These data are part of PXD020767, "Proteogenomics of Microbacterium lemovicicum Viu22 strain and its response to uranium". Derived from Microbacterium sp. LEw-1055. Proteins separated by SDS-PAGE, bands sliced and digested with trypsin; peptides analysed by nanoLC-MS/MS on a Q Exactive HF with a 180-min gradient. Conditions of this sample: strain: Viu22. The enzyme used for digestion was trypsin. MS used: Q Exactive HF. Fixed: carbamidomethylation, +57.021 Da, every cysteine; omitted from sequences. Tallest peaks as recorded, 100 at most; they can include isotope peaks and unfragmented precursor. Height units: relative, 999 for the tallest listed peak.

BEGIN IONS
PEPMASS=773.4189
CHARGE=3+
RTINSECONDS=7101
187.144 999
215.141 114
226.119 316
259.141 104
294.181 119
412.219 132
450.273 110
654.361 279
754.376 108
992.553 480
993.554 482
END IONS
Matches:
1) TIPSVQLNDGTSIPQLGFGVFK, probability 60%
Precursor neutral mass: 2317.235 Da
Matched peaks: 187.144 a(2)+, 215.141 b(2)+, 226.119 internal PQ, 294.181 y(2)+, 412.219 internal PSVQ, 450.273 y(4)+, 654.361 y(6)+, 992.553 y(9)+, 993.554 y(9)+ iso1